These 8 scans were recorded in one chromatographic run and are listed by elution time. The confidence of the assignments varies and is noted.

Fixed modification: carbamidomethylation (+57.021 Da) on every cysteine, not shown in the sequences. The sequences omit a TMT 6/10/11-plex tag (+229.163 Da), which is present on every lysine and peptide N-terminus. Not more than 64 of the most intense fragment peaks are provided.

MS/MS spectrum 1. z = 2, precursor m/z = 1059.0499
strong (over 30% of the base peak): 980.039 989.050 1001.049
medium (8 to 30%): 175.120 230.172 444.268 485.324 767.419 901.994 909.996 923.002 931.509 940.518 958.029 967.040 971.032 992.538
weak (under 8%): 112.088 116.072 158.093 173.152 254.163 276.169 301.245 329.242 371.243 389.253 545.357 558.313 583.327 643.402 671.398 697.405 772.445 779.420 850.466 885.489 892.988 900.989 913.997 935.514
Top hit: VDNLTYRTS[+79.9663]PDTLRR with an M+1 precursor
Probability correct: 70%
Alternative assignments: VDNLTYRT[+79.9663]SPDTLRR with an M+1 precursor (prob. 10%); something else (prob. 20%)
Fragment annotation, assuming the first:
y1 175.12
y4 545.36
b1 329.24
b2 444.27
b3 558.31
b4 671.40
b5 772.45
b6 935.51
y1-NH3 158.09
a1 301.25
a4 643.40
imm. R-NH3 112.09
tag ion 230.17

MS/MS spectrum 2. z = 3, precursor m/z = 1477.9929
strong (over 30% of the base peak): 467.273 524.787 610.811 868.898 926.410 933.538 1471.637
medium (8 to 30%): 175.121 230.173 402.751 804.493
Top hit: NLKTEEEEEEEEEEEEDDEEEEGDDEGQKSR with an M+2 precursor
Probability correct: 55%
Alternative assignments: something else (prob. 45%)
Fragment annotation:
y1 175.12
y5 804.49
y5^2+ 402.75
y6 933.54
y6^2+ 467.27
y7^2+ 524.79
y9^2+ 610.81
y13^2+ 868.90
y14^2+ 926.41
tag ion 230.17

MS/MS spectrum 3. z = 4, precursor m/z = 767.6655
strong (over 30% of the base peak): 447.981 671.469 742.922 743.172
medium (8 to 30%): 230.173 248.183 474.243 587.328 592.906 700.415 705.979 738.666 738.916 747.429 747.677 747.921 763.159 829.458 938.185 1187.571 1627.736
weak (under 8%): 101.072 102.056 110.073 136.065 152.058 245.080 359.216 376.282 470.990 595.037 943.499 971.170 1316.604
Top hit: EDILENEDEQNS[+79.9663]PPKKGK with an M+1 precursor
Probability correct: 90%
Monoisotopic mass: 3065.6094 Da
Explained intensity: 73%
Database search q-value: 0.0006
Order taken from the database: E7-D8, Q10-S12, P13-G17
Fragment annotation:
y1 376.28
y6^2+ 671.47
y6^3+ 447.98
b1 359.22
b2 474.24
b3 587.33
b4 700.42
b5 829.46
b6 943.50
b8 1187.57
b9 1316.60
y7-H3PO4^2+ 705.98
b12-H3PO4 1627.74
parent-H3PO4^4+ 742.92
parent-NH3^4+ 763.16
int(ED) 245.08
imm. Q 101.07
imm. E 102.06
tag ion 230.17
parent-H3PO4^4+ M+1 743.17

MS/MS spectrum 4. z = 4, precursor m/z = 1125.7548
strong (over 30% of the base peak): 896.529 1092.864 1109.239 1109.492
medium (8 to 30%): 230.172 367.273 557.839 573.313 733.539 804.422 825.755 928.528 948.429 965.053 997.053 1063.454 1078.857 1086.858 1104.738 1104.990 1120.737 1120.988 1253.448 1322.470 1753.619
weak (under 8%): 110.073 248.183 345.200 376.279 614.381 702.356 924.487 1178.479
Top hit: DLDEMDDDDDDDDVGDHDDDHPGM[+15.9949]EVVLHEDKK with an M+1 precursor
Probability correct: 90%
Monoisotopic mass: 4497.9429 Da
Explained intensity: 43%
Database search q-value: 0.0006
Order taken from the database: L2-D3, M5-D6, V14-D16, H17-D20, P22-V27, H29-D31
Fragment annotation:
y1 376.28
y2 733.54
y2^2+ 367.27
y5^2+ 557.84
y6^2+ 614.38
y12^2+ 928.53
y13^2+ 997.05
y17^3+ 825.76
b1 345.20
b3 573.31
b4 702.36
b6 948.43
b7 1063.45
b8 1178.48
b13 1753.62
b21^2+ 1322.47
y12-CH4SO^2+ 896.53
y13-CH4SO^2+ 965.05
parent-H2O^4+ 1120.99
imm. H 110.07
tag ion 230.17

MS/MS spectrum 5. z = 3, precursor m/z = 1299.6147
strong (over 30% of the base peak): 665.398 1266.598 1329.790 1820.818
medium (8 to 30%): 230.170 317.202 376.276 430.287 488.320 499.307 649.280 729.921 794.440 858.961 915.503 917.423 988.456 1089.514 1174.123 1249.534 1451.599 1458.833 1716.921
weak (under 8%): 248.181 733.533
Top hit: SIS[+79.9663]CEEATCSDTSESILEEEPQENQKK with an M+1 precursor
Probability correct: 99%
Monoisotopic mass: 3894.7997 Da
Explained intensity: 78%
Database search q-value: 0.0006
Order taken from the database: S3-D11, T12-I16, P21-E23, N24-Q25
Fragment annotation:
y1 376.28
y2 733.53
y4^2+ 488.32
y7 1329.79
y7^2+ 665.40
y8 1458.83
y8^2+ 729.92
y9^2+ 794.44
y10 1716.92
y10^2+ 858.96
y11^2+ 915.50
y16^2+ 1174.12
b1 317.20
b2 430.29
b3-H3PO4 499.31
b6-H3PO4 917.42
b7-H3PO4 988.46
b8-H3PO4 1089.51
b9-H3PO4 1249.53
b11-H3PO4 1451.60
tag ion 230.17

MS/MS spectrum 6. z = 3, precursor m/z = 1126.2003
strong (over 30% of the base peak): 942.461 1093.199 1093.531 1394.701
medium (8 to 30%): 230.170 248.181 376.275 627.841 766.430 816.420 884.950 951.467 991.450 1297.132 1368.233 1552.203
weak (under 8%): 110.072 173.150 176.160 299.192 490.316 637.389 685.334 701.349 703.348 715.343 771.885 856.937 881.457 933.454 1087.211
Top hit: S[+79.9663]QEEPKDTFEHDPSESIDEFNK with an M+1 precursor
Probability correct: 90%
Monoisotopic mass: 3374.5800 Da
Explained intensity: 75%
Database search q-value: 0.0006
Order taken from the database: S1-D12, P13-I17
Fragment annotation:
y1 376.28
y2 490.32
y3 637.39
y4 766.43
y5 881.46
y10 1394.70
b12^2+ 991.45
b4-H3PO4 685.33
b7-H3PO4^2+ 627.84
b10-H3PO4^2+ 816.42
b11-H3PO4^2+ 884.95
b12-H3PO4^2+ 942.46
parent-H3PO4^3+ 1093.20
imm. H 110.07
tag ion 230.17
parent-H3PO4^3+ M+1 1093.53

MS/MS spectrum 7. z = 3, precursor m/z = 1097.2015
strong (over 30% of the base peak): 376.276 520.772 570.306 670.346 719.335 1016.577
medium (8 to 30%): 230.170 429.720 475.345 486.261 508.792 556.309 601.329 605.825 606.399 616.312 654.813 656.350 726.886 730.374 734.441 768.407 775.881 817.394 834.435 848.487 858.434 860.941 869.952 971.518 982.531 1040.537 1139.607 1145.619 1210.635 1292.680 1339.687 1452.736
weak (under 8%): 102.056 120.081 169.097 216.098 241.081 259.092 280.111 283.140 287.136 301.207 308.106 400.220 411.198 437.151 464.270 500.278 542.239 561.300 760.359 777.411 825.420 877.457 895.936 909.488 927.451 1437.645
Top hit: AYHEQLS[+79.9663]VAEITNACFEPANQMVK with an M+1 precursor
Probability correct: 99%
Monoisotopic mass: 3287.5762 Da
Explained intensity: 81%
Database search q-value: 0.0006
Order taken from the database: S7-A9, T12-C15, P18-A19, Q21-M22
Fragment annotation:
y1 376.28
y2 475.35
y4 734.44
y5 848.49
y7 1016.58
y7^2+ 508.79
y8 1145.62
y9 1292.68
b1 301.21
b2 464.27
b3 601.33
b4 730.37
b5 858.43
b5^2+ 429.72
b6 971.52
b6^2+ 486.26
b9^2+ 654.81
b10^2+ 719.34
b11^2+ 775.88
y7-NH3^2+ 500.28
b7-H3PO4 1040.54
b7-H3PO4^2+ 520.77
b8-H3PO4 1139.61
b8-H3PO4^2+ 570.31
b9-H3PO4 1210.64
b9-H3PO4^2+ 605.83
b10-H3PO4 1339.69
b10-H3PO4^2+ 670.35
b11-H3PO4^2+ 726.89
b12-H3PO4^2+ 777.41
b12-H2O^2+ 817.39
b13-H3PO4^2+ 834.44
b14-H3PO4^2+ 869.95
int(PA) 169.10
int(TN) 216.10
int(CF-CO) 280.11
int(PAN) 283.14
int(TNA) 287.14
int(CF) 308.11
int(ITNA) 400.22
int(PANQ) 411.20
int(CFE) 437.15
int(PANQM) 542.24
imm. E 102.06
imm. F 120.08
tag ion 230.17

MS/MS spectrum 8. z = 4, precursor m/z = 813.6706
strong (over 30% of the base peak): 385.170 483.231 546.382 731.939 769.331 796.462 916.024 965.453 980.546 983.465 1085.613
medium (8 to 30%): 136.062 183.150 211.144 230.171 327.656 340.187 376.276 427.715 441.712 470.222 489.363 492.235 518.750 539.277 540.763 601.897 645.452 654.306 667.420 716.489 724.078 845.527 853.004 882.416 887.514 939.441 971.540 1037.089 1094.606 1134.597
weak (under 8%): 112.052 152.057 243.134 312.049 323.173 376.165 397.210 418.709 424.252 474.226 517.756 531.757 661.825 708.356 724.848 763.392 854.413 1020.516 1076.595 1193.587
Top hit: GHDDDLTPLEGS[+79.9663]LEEMKEAVGLK with an M+1 precursor
Probability correct: 99%
Monoisotopic mass: 3249.6449 Da
Explained intensity: 85%
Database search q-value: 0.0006
Order taken from the database: G1-H2, L9-E10, G11-S12
Fragment annotation:
y1 376.28
y2 489.36
y3 546.38
y4 645.45
y5 716.49
y6 845.53
y7^2+ 601.90
y8^2+ 667.42
y9^2+ 731.94
y10^2+ 796.46
y11^2+ 853.00
y16^2+ 1134.60
b2 424.25
b3 539.28
b4 654.31
b4^2+ 327.66
b5 769.33
b5^2+ 385.17
b6 882.42
b6^2+ 441.71
b7 983.47
b7^2+ 492.24
b8^2+ 540.76
b10^2+ 661.83
y12-H3PO4^2+ 887.51
y13-H3PO4^2+ 916.02
y14-H3PO4^2+ 980.55
y15-H3PO4^2+ 1037.09
y16-H3PO4^2+ 1085.61
b5-H2O^2+ 376.17
b7-H2O 965.45
b7-H2O^2+ 483.23
b8-H2O^2+ 531.76
b12-H3PO4^2+ 724.85
int(PL-CO) 183.15
int(PL) 211.14
int(LE) 243.13
int(PLE) 340.19
int(PLEG) 397.21
tag ion 230.17

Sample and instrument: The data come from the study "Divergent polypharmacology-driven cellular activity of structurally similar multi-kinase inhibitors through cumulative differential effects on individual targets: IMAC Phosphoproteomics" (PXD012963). Sample species: Homo sapiens. The study compares two structurally related multi-kinase inhibitors, foretinib and cabozantinib, in lung cancer cells to explain their different anticancer activity. This dataset holds IMAC phosphoproteomics of H1155 cells treated with either drug or DMSO in duplicate, with all six samples combined in one TMT 6-plex pool and split into fractions. Sample details: strain: NCI-H1155; material: cells; health: lung cancer cell line; dose: 1 µM; time: 3 h; extract: IMAC phosphopeptide enrichment; tmt channels: DMSO vehicle, foretinib, cabozantinib (duplicates each). The protease used was trypsin. The measurements were made on Q Exactive.